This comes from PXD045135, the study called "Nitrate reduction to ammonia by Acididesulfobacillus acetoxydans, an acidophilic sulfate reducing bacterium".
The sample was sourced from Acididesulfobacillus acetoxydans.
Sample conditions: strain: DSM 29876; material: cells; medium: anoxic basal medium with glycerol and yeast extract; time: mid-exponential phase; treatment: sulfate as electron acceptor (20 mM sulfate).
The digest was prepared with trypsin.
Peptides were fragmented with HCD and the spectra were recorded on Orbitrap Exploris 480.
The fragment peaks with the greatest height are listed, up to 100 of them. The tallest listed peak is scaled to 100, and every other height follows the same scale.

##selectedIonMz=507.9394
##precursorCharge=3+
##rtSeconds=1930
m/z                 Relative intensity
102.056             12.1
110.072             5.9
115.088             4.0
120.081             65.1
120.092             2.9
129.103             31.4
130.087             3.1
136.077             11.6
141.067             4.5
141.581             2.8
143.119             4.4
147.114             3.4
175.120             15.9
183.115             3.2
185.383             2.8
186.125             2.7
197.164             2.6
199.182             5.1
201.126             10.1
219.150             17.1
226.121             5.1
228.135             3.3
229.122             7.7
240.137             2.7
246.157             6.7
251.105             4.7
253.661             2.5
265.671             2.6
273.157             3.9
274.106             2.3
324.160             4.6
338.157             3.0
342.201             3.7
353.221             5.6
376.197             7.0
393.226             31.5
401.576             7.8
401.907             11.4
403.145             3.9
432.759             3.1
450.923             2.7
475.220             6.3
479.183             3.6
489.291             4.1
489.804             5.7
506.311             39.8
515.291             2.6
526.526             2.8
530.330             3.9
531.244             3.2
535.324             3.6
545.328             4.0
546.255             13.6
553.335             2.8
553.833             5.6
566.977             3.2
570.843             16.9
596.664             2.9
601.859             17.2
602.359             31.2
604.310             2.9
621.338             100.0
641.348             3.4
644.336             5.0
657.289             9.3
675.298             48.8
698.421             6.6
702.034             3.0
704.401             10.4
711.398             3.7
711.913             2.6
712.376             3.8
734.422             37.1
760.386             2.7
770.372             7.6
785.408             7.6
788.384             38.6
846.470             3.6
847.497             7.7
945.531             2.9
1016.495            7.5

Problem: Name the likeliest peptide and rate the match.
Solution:
* SGKSDAELLDIFAR 99%

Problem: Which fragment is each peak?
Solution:
mz,ion
102.056,imm E
120.081,imm F
175.120,y1
186.125,internal GK
246.157,y2
253.661,y4(2+)
273.157,b3
274.106,internal SDA
338.157,b7(2+)
376.197,y3-NH3
393.226,y3
403.145,internal SDAE
475.220,b5
506.311,y4
515.291,y9-H2O(2+)
546.255,b6
604.310,y5-NH3
621.338,y5
657.289,b7-H2O
675.298,b7
734.422,y6
760.386,a8
770.372,b8-H2O
788.384,b8
1016.495,b10

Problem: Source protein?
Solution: GTP 3',8-cyclase (moaA, A0A8S0X4F2), residues 283 to 296.

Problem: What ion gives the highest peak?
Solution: Assignment for m/z 621.338: y5, i.e. the last 5 residues (DIFAR), charge 1+.

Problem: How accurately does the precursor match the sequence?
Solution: That is an error of +8.5 ppm, since the calculated m/z is 507.9351.

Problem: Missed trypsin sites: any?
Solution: 1, namely after K3.